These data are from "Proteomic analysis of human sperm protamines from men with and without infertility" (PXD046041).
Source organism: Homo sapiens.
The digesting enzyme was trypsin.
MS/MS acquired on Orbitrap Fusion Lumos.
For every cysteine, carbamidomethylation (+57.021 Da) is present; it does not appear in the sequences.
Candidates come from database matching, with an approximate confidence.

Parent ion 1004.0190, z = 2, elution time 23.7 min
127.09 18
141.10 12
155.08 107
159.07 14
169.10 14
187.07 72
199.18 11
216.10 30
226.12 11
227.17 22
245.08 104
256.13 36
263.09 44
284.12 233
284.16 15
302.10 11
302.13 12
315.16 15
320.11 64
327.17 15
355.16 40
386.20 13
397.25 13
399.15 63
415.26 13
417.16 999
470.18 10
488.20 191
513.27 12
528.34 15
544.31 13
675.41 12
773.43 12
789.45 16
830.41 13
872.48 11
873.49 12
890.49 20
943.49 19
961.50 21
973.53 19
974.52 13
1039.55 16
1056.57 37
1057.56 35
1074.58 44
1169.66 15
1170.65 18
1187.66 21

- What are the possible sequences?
  LLSTLFNTTTISQVAPGED (0.99)

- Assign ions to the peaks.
  internal PG-CO 127.09; internal AP-CO 141.10; internal PG 155.08; internal GE-CO 159.07; internal AP 169.10; internal GE 187.07; a2+ 199.18; internal NT 216.10; internal APG 226.12; b2+ 227.17; y2-H2O+ 245.08; y2+ 263.09; internal PGE 284.12; y3-H2O+ 302.10; internal SQV 315.16; y3+ 320.11; internal APGE 355.16; internal SQVA 386.20; b4-H2O+ 397.25; y4-H2O+ 399.15; b4+ 415.26; y4+ 417.16; y5-H2O+ 470.18; y5+ 488.20; b5+ 528.34; b6+ 675.41; b7+ 789.45; b8-H2O+ 872.48; b8+ 890.49; b9-H2O+ 973.53; b9-NH3+ 974.52; b10-H2O+ 1074.58; b11-H2O+ 1187.66

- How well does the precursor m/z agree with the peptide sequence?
  Using the theoretical m/z of 1004.0177, one obtains an error of +1.3 ppm.

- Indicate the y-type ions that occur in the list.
  y2, y3, y4 and y5.